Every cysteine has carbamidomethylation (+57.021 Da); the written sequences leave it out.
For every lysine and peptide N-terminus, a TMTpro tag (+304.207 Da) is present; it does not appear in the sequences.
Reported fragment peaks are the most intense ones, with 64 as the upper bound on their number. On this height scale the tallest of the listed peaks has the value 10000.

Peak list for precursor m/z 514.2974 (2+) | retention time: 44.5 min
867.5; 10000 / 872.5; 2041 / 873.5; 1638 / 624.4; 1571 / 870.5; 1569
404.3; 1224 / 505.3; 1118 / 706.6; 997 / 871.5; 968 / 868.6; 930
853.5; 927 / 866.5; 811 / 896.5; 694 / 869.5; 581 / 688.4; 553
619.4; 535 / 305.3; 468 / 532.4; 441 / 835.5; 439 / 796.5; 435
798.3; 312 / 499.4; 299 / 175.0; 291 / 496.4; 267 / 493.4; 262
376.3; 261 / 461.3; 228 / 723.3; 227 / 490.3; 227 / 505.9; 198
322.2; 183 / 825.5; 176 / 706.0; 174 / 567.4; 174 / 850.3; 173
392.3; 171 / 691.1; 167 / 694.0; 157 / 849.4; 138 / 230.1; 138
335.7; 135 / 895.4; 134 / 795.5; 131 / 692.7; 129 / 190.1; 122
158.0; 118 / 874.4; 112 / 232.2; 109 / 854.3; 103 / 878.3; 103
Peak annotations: 175.0 [y1 +R]; 496.4 [y4 +SSF]; 624.4 [y6 +GA]; 404.3 [b1 +V]; 461.3 [b2 +G]; 532.4 [b3 +A]; 619.4 [b4 +S]; 706.6 [b5 +S]; 853.5 [b6 +F]; 305.3 [y2-NH3]; 688.4 [b5-H2O]; 835.5 [b6-H2O]; 376.3 [a1]; 505.3 [parent-H2O++]; 854.3 [b6 isotope]
Plausible peptides:
* VGASSFR (almost certain, 99%)
Modified residues: only the fixed ones
Theoretical neutral mass: 1026.5783 Da
Error: +1.9 ppm
Share of listed intensity explained: 28%
Precursor neutral mass: 1026.580 Da
Termini: one end was not made by the enzyme
Order not fixed by the main ion series: none

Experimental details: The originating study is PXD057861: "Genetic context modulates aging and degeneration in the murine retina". The specimen is from Mus musculus. Digestion was done with trypsin. Note that the data were acquired on Orbitrap Eclipse with CID fragmentation. MS2 resolution: low (0.5 m/z tolerance).